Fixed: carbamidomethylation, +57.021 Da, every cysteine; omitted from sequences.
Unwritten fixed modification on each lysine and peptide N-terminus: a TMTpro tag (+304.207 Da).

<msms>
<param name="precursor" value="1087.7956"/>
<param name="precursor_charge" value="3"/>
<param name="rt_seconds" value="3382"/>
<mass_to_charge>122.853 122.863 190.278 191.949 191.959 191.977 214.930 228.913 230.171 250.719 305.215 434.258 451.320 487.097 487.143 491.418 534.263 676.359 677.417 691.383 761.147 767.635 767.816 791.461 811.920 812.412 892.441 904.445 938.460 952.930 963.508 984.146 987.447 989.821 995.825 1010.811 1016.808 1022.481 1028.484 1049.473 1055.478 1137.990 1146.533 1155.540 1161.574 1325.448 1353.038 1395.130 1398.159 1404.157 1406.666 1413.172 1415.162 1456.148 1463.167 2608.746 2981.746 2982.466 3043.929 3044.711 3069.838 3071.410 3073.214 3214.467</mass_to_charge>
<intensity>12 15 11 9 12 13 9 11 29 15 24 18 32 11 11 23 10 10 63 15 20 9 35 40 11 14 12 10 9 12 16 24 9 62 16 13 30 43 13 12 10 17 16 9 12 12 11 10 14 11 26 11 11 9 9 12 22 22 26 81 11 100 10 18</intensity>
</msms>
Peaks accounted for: cleaved tag at 305.22, b_1 at 434.26, y_1 at 451.32, b_3 at 676.36, y_3 at 677.42, b_7^2 at 691.38, y_4 at 791.46, b_10-H3PO4^2 at 811.92, b_5 at 892.44, b_12-H3PO4^2 at 952.93, y_6 at 963.51, y_8-H3PO4 at 1161.57
Sequence: ENQSEGKGS[Phospho]DS[Phospho]DS[Phospho]EGDNPEK
Assignment confidence: strong, 95%
Mods: phosphorylation on S9, phosphorylation on S11 and phosphorylation on S13
Precursor error: +1.0 ppm
Intensity explained: 21%
Bond coverage: 8 of 19
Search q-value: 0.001
Protein: Vacuolar protein sorting-associated protein 4A (Vps4a, Q8VEJ9)
Order taken from the database: N2-Q3, S4-E5, G6-K7, G8-E14, G15-D16, P18-E19

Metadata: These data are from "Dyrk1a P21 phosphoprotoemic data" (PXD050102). Material from Mus musculus was analysed. Sample conditions: material: whole brain; time: postnatal day 21; extract: phosphopeptide immunoaffinity enrichment. The protein sample was treated with trypsin for digestion. The instrument was Orbitrap Fusion, and the fragmentation method was HCD.